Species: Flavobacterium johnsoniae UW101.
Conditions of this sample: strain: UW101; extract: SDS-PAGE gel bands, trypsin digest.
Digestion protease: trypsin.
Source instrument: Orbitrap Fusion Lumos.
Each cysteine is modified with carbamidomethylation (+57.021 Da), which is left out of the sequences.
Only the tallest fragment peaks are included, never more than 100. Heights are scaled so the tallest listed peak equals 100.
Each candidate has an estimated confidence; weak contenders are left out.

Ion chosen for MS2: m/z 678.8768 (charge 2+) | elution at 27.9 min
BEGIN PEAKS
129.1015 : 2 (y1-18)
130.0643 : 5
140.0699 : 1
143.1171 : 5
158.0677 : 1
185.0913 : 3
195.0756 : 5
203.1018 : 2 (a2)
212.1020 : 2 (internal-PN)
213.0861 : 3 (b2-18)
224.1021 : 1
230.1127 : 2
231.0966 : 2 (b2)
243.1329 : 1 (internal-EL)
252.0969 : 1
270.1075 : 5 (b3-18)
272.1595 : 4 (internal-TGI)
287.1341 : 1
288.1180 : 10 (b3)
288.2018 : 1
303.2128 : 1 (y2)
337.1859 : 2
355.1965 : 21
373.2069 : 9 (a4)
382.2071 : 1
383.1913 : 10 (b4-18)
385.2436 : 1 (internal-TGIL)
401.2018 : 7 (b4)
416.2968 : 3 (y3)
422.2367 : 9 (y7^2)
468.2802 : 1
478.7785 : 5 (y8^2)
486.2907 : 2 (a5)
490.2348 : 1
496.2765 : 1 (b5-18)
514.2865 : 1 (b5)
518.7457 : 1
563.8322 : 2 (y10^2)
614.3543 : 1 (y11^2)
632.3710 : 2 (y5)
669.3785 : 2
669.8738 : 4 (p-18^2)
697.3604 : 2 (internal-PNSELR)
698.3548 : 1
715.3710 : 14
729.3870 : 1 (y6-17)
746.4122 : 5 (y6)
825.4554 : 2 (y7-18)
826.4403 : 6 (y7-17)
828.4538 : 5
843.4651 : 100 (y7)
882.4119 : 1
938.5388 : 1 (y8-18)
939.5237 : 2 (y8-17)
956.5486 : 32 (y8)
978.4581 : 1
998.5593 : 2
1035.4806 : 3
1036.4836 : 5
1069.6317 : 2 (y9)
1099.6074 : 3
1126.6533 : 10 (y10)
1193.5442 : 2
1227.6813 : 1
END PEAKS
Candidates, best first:
- Q(+0.98)TGILPNSELRK - 99%
PTMs: deamidation on Q1
Molecular formula: C58H101N17O20
Precursor mass error: -1.3 ppm
Backbone bonds with an ion: 9 of 11
Protein: SusC-like TonB-dependent receptor (Fjoh_0403, A5FMY7)
Residues whose order the peaks leave open: S8-E9, R11-K12